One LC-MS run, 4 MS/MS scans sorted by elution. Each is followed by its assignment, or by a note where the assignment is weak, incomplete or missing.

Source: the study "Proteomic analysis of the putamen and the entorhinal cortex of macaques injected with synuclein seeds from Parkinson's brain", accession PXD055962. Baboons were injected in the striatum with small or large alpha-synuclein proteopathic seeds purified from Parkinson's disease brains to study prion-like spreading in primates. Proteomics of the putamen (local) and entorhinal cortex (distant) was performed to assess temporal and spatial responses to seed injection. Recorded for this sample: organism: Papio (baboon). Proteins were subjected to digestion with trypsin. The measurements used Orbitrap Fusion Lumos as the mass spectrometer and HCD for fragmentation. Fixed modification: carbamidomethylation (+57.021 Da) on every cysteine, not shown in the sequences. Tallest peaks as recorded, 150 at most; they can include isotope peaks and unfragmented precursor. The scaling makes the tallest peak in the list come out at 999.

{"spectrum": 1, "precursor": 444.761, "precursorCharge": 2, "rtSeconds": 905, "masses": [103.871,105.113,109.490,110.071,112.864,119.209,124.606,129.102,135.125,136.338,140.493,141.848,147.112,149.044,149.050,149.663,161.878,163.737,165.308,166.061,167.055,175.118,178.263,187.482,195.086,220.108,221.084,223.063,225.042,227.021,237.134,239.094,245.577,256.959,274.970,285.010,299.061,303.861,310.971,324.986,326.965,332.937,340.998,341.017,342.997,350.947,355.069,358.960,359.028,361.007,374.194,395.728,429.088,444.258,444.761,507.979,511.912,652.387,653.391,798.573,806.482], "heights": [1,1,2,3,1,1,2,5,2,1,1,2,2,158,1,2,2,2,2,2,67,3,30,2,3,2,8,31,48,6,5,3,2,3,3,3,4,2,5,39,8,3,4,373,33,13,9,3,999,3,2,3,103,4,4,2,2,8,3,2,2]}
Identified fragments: 175.12 (y1), 652.39 (y5), 237.13 (b2), 374.19 (b3), 444.76 (parent^2+), 110.07 (immonium H), 653.39 (y5 iso1)
Match: HVHLVQR
Estimated confidence: 0.60
Precursor neutral mass: 887.507 Da

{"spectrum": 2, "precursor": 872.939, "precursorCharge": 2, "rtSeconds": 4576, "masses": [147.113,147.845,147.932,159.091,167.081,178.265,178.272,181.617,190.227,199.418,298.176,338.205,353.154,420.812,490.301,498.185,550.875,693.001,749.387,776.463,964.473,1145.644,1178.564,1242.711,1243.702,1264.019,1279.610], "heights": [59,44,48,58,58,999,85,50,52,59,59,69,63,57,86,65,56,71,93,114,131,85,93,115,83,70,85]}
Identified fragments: 147.11 (y1), 490.30 (y4), 749.39 (y7), 964.47 (y9), 1178.56 (y11), 1279.61 (y12), 338.21 (b3)
Match: (-17.03)-QLLQTDVSQGSDPFVK
Estimated confidence: 0.90
Bond coverage: 7 of 15
Precursor neutral mass: 1743.863 Da
Order not fixed by the main ion series: Q1-L3, D6-V7, S8-Q9, G10-D12, P13-V15

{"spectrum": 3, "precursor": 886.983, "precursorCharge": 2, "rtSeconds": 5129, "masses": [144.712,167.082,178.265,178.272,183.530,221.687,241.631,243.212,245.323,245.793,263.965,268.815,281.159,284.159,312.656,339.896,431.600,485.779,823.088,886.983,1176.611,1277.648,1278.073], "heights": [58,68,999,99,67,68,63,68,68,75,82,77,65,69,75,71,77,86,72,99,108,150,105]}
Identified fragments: 1176.61 (y10), 1277.65 (y11), 886.98 (parent^2+)
Match: IPSVVTGTDVVQWLMK
Estimated confidence: 0.60
Precursor neutral mass: 1771.951 Da

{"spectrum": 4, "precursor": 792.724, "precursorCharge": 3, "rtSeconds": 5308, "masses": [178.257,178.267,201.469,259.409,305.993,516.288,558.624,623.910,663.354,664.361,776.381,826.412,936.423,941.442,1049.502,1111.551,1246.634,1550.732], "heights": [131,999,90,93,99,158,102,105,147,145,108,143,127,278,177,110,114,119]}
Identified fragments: 516.29 (y5), 663.35 (y6), 826.41 (y7), 941.44 (y8), 936.42 (b9), 1049.50 (b10), 1550.73 (b15), 1246.63 (b12-NH3)
Match: (-17.03)-QGTFPHGIDILTTADYFAVGNR
Estimated confidence: 0.90
Bond coverage: 6 of 21
Precursor neutral mass: 2375.150 Da
Order not fixed by the main ion series: Q1-D9, L11-A14, A18-R22